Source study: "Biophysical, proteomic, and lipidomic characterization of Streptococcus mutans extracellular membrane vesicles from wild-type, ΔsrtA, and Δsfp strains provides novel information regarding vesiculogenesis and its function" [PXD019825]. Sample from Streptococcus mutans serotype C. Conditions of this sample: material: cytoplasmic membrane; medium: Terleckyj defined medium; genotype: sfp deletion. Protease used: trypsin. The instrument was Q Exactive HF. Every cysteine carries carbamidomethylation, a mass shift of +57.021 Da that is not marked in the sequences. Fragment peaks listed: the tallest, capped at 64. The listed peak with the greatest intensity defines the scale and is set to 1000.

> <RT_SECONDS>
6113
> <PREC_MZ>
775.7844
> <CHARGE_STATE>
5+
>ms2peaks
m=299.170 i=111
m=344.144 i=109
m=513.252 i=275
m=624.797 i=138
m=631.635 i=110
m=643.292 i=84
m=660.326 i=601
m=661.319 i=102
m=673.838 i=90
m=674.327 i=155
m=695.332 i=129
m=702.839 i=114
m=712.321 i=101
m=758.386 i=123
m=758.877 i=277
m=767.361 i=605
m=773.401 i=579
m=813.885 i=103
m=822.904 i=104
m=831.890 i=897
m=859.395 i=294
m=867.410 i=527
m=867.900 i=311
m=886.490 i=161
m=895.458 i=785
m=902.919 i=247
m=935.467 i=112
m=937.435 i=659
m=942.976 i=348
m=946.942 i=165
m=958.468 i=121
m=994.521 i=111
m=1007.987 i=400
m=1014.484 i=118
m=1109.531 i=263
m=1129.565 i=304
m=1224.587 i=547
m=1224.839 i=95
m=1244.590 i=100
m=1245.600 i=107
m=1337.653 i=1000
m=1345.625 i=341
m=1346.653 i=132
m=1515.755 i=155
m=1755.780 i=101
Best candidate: RGFVQGMTHFSVGEEAASVGAIQGLTDQDIIFSNHR [fairly high]
Calculated monoisotopic mass: 3873.8857 Da
Mass error: -0.0 ppm
Matched intensity: 56%
Cleavages seen: 17 of 35
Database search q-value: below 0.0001
Taxon: Streptococcus mutans
Precursor neutral mass: 3873.886 Da
Stretches of unproven order: R1-H9, F10-S11, S18-V19, G20-Q23, G24-L25, Q28-D29, S33-R36
Explained peaks:
internal IQG 299.170
y4 513.252
b11^2 624.797
y5-NH3 643.292
y5 660.326
b12^2 674.327
b13^2 702.839
y13^2 758.386
b14^2 767.361
y6 773.401
y14-NH3^2 813.885
b15^2 831.890
b16^2 867.410
y7 886.490
b17^2 902.919
b18-H2O^2 937.435
y17^2 942.976
b9 1014.484
y9 1129.565
y10 1244.590
y10+i 1245.600
y11 1345.625
y13 1515.755